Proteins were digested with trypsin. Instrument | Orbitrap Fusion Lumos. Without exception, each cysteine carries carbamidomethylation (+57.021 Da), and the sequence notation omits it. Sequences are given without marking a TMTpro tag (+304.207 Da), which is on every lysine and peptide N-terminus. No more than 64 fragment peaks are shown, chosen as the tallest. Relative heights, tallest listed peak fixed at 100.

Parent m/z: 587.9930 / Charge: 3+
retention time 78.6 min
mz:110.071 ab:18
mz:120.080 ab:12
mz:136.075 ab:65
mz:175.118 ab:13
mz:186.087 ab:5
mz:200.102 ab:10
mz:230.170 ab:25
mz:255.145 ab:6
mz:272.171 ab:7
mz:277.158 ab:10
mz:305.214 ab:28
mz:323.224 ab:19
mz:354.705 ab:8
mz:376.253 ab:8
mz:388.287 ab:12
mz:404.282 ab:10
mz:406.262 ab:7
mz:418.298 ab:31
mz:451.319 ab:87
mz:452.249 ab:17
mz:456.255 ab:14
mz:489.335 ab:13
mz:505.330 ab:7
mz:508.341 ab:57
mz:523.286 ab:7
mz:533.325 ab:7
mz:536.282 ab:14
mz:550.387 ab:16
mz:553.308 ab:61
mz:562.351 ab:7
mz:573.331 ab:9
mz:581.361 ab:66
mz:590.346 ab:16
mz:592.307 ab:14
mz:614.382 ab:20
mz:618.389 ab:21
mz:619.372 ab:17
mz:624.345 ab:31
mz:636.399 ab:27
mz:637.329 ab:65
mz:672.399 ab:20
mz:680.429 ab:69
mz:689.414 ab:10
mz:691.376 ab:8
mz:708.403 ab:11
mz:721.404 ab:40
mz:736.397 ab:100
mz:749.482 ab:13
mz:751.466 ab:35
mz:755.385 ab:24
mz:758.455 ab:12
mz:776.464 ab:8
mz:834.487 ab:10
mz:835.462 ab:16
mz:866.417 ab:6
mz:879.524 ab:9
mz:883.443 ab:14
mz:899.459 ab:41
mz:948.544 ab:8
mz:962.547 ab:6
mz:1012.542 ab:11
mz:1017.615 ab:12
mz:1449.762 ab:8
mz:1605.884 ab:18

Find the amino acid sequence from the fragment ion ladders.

The neutral mass calculated from the precursor m/z 587.9930 and charge 3+ is 1760.957 Da.

y series | from C-terminus | start H2O + H+ (19.018):
y1 175.118: +156.100 = R
y2 272.171: +97.053 = P
y4 456.255: +184.084 = tentatively P + S, order unknown
y5 553.308: +97.053 = P
y6 624.345: +71.037 = A
y7 755.385: +131.040 = M
y8 883.443: +128.058 = Q
The gap from the last y ion to the whole peptide (MH+) is 878.52, which corresponds to a gap, not read here

b series, reading in from the N-terminus, initial value a proton (1.007):
b1 418.298: +417.291 = L/I with the terminal +304.21
b2 581.361: +163.063 = Y
b3 680.429: +99.068 = V
b4 751.466: +71.037 = A
b5 879.524: +128.058 = Q

Putting the steps together: LYVAQQMAP(184.084 Da)PR. This is not a full sequence. Read L as L or I.

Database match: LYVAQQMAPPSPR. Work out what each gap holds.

Gap 184.084 -> PS (184.085)
The peptide's calculated mass is 1760.957 Da.

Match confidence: confident, 99%
Matched peaks: {"136.075": "imm(Y)", "175.118": "y1", "255.145": "y2-NH3", "272.171": "y2", "277.158": "y5++", "305.214": "intact tag", "418.298": "b1", "456.255": "y4", "536.282": "y5-NH3", "553.308": "y5", "581.361": "b2", "624.345": "y6", "680.429": "b3", "751.466": "b4", "755.385": "y7", "866.417": "y8-NH3", "879.524": "b5", "883.443": "y8"}